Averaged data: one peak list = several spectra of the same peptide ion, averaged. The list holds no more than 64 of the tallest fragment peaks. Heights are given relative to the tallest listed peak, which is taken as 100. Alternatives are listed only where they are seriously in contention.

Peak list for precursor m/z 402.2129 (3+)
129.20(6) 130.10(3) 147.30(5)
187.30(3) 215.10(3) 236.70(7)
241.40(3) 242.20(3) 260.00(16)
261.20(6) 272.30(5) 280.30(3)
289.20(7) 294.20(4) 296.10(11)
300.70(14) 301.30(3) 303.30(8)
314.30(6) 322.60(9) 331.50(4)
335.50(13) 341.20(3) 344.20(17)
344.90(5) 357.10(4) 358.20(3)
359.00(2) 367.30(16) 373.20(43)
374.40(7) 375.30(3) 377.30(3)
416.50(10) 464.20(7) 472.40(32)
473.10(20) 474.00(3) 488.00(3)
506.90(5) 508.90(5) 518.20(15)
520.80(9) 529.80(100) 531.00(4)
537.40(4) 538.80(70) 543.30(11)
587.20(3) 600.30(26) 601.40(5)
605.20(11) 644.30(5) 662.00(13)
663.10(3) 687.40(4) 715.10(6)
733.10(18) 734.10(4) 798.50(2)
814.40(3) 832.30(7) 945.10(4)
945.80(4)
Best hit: GAMEESGAVLIK
Probability: 99%
Close rivals: -
Modifications: none | Molecular formula: C51H89N13O18S | Species: Escherichia coli | Residues the ladder does not order: G1-A2, M3-E5
Ion assignments: 260.00: b3 or y2; 300.70: y6++; 303.30: b6++; 322.60: b7-H2O++; 344.20: y7++; 367.30: b8++; 373.20: y3; 374.40: y3 M+1; 416.50: b9++; 472.40: y4; 473.10: b10++ or y9++; 518.20: b5; 520.80: b11-H2O++; 529.80: b11++; 538.80: y10++; 543.30: y5; 600.30: y6; 601.40: y6 M+1; 605.20: b6; 662.00: b7; 663.10: b7 M+1; 687.40: y7; 733.10: b8; 734.10: b8 M+1; 832.30: b9

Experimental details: Biological source: Escherichia coli. Tandem mass spectra were obtained by CID. Fragment m/z values are accurate only to about 0.5.